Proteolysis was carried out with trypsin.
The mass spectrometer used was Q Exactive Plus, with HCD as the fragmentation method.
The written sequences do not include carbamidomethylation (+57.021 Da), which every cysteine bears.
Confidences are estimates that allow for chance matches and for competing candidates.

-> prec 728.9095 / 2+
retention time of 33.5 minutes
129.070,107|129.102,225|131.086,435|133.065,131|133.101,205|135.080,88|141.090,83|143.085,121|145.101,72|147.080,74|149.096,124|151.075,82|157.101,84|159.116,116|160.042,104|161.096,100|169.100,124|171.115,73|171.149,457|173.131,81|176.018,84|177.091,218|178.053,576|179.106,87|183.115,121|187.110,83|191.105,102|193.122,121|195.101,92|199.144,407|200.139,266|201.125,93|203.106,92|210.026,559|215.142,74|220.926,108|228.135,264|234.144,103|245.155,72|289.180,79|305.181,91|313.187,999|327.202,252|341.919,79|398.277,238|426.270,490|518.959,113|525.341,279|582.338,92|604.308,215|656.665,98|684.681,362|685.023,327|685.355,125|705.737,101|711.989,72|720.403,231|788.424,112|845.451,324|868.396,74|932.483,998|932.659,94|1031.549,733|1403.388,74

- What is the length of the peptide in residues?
  15 residues.

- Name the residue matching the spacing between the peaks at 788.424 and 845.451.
  Spacing 57.027 -> glycine (G), residue mass 57.021.

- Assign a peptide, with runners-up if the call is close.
  VVNIVSGALNNAASK
Reliability: 0.99

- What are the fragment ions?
  313.187 -> b3; 932.483 -> y10; 1031.549 -> y11; 426.270 -> b4; 171.149 -> a2; 199.144 -> b2; 845.451 -> y9; 525.341 -> b5; 200.139 -> internal-NI-CO; 228.135 -> internal-NI; 327.202 -> internal-VNI; 398.277 -> a4; 720.403 -> parent-NH3^2+; 129.102 -> y1-H2O; 604.308 -> y6; 788.424 -> y8; 234.144 -> y2; 305.181 -> y3; 187.110 -> internal-VS

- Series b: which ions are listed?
  b2, b3, b4 and b5.

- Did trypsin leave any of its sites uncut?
  No site was missed.

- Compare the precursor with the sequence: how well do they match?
  A theoretical m/z of 728.9095 puts the error at -0.1 ppm.